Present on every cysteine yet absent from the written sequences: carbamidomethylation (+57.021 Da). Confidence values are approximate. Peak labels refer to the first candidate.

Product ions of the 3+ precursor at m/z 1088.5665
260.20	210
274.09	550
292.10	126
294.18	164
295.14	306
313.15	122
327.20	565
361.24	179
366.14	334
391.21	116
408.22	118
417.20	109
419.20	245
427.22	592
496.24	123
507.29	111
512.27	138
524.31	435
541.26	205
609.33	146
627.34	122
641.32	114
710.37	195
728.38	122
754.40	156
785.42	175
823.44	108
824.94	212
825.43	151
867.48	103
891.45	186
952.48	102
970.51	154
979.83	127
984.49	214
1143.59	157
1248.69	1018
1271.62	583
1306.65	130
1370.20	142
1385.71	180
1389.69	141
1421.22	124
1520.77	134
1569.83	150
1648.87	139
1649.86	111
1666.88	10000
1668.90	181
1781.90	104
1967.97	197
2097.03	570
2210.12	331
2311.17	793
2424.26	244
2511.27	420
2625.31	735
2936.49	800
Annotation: 260.20 y2 +LK; 361.24 y3 +T; 524.31 y4 +Y; 754.40 y6 +TE; 867.48 y7 +L; 1248.69 y11; 1569.83 y14 +PSH; 785.42 y14(2+); 1666.88 y15 +P; 1781.90 y16 +D; 891.45 y16(2+); 1967.97 y17 +W; 984.49 y17(2+); 2097.03 y18 +E; 2210.12 y19 +L; 2311.17 y20 +T; 2424.26 y21 +L; 2511.27 y22 +S; 1370.20 y24(2+) +LD; 979.83 y26(3+) +PT; 327.20 b3 +IVN; 728.38 y13-17(2+); 1648.87 y15-18; 1649.86 y15-17; 824.94 y15-18(2+); 825.43 y15-17(2+); 507.29 b5-18; 295.14 internal NPT-18; 313.15 internal NPT; 417.20 internal TLDS; 419.20 internal PPSH; 427.22 internal PTLD; 627.34 internal PTLDSL
Shortlist:
  IVNPTLDSLTLEWDPPSHPNGILTEYTLK [99%]
Calculated monoisotopic mass: 3262.6762 Da
Mass error: +0.5 ppm
Explained intensity: 76%
Cleavages seen: 17 of 28
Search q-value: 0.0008
From protein: Neuronal cell adhesion molecule (NRCAM, Q92823)
Residues: 960-988
Protein's organism: Homo sapiens
Order not shown by the fragments: I1-N3, P4-T5, L6-D7, P16-H18, P19-I22, T24-E25, L28-K29

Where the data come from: This one is from Homo sapiens. Experimental condition: material: cerebrospinal fluid. Proteins were subjected to digestion with trypsin. For these measurements the instrument was Q Exactive. Where isotope peaks gave a fragment's charge, it was converted to its singly charged m/z.